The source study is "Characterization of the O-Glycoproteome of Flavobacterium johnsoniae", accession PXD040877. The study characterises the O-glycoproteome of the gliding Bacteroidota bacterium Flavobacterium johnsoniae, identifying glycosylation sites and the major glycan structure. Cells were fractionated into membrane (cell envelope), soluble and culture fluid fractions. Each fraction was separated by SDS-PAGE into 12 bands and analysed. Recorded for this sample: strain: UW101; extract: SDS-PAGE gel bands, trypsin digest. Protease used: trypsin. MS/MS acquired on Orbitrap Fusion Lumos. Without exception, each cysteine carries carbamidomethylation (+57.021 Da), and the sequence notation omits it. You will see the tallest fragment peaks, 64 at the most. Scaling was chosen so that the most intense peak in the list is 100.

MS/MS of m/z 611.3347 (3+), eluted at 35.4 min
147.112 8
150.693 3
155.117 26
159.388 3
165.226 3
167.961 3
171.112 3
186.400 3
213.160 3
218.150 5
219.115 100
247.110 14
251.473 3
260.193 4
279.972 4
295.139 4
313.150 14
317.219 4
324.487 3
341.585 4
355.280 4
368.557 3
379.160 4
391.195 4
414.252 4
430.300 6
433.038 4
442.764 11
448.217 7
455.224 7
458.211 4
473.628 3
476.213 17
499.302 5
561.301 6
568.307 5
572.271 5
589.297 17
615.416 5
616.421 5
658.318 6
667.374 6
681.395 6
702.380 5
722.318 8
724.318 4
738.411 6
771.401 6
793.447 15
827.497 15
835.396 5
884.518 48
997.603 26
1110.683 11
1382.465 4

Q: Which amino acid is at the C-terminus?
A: K, that is, lysine.

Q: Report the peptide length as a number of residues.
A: Residues: 17.

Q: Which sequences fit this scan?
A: M[Oxidation]VPTNYLIGPDGKIVAK
ID confidence: firm

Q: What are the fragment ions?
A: y1 147.112; int IG 171.112; int IV 213.160; y2 218.150; a2 219.115; b2 247.110; int PTN-H2O 295.139; int PTN 313.150; y3 317.219; int TNY 379.160; int NYL 391.195; y8++ 414.252; y4 430.300; y9++ 442.764; int PTNY 476.213; y10++ 499.302; int PTNYL 589.297; y6 615.416; b6-CH4SO 658.318; int PTNYLI 702.380; b6 722.318; b7-CH4SO 771.401; y15++ 793.447; y8 827.497; b7 835.396; y9 884.518; y10 997.603; y11 1110.683

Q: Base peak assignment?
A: Identity of m/z 219.115: a2 - the first 2 residues (MV), charge 1+, minus CO.

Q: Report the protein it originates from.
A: Alkyl hydroperoxide reductase/ Thiol specific antioxidant/ Mal allergen (Fjoh_2011, A5FIC8), residues 344 to 360.

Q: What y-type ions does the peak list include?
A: y1, y2, y3, y4, y6, y8, y9, y10, y11 and y15.